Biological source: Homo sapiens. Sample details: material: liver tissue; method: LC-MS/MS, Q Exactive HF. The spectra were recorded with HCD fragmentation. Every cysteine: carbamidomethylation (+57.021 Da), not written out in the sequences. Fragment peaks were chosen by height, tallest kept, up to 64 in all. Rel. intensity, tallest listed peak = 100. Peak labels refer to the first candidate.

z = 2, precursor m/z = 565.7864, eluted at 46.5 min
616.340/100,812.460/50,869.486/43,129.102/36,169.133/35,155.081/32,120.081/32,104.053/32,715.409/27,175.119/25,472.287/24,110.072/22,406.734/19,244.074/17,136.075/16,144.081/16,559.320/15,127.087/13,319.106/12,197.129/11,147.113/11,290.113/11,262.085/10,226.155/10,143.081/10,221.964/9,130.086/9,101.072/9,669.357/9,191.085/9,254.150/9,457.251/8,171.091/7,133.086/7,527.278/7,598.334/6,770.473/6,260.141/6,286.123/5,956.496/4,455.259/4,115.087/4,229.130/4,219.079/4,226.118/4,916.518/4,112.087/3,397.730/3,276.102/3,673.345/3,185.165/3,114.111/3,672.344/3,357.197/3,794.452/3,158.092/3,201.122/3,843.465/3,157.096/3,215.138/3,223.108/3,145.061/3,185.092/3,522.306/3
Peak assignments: 175.119: y1 +R, 472.287: y4 +PLS, 559.320: y5 +S, 616.340: y6 +G, 715.409: y7 +V, 812.460: y8 +P, 406.734: y8 2+, 869.486: y9 +G, 262.085: b2 +(+43.01)-SM, 319.106: b3 +G, 158.092: y1-NH3, 455.259: y4-NH3, 598.334: y6-H2O, 794.452: y8-H2O, 397.730: y8-H2O 2+, 244.074: b2-H2O, 127.087: int. GP-CO, 129.102: int. VG-CO, 145.061: int. GS, 155.081: int. GP, 157.096: int. VG, 169.133: int. PV-CO, 185.092: int. SP, 197.129: int. PV, 201.122: int. LS, 254.150: int. GPV, 286.123: int. MGP, 104.053: imm(M), 112.087: imm(R-NH3)
Top hit: (+43.01)-SMGPVGSPLSR (high)
Formula: C46H79N15O16S
Bond coverage: 7 of 10
Protein: Phosphoenolpyruvate carboxykinase [GTP], mitochondrial (PCK2, Q16822)
Residues: 163-173
Organism: Homo sapiens
Neutral mass: 1129.558 Da
Residues whose order the peaks leave open: S1-M2, P8-S10